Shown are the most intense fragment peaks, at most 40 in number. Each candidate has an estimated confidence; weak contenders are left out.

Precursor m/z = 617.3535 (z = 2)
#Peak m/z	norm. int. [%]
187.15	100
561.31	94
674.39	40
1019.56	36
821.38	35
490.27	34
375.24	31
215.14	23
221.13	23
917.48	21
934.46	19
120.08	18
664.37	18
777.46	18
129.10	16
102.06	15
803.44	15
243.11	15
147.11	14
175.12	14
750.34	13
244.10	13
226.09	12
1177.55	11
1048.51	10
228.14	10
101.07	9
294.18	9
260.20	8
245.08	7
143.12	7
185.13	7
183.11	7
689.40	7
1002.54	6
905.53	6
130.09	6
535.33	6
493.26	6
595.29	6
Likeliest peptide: TINQIEQLFK
Confidence: firm
Mods: none
Formula: C56H92N14O17
Protein match: Class I SAM-dependent methyltransferase (RAK27_16390, A0AAW9JX71)
Location: 2-11
Stretches of unproven order: T1-I2, N3-Q4, Q7-L8
Fragment matches: imm(Q) 101.07 | imm(E) 102.06 | imm(F) 120.08 | y1-H2O+ 129.10 | y1-NH3+ 130.09 | y1+ 147.11 | a2+ 187.15 | b2+ 215.14 | y2+ 294.18 | y4+ 535.33 | y5+ 664.37 | y6+ 777.46 | y8-NH3+ 1002.54 | y8+ 1019.56
Probably mixed in: KTFDEEALNELADSIR [z=3] - y1+ 175.12 | y3+ 375.24 | y4+ 490.27 | y5+ 561.31 | y6+ 674.39 | b6+ 750.34 | y7+ 803.44 | b7+ 821.38 | y8+ 917.48 | b8+ 934.46 | b9+ 1048.51 | b10+ 1177.55

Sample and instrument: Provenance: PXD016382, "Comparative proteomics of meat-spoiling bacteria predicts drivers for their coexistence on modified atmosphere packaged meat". Sample details: material: bacterial cells; medium: meat simulation medium; time: exponential growth phase. Protease: trypsin. Mass spectrometer Q Exactive HF-X, fragmentation HCD.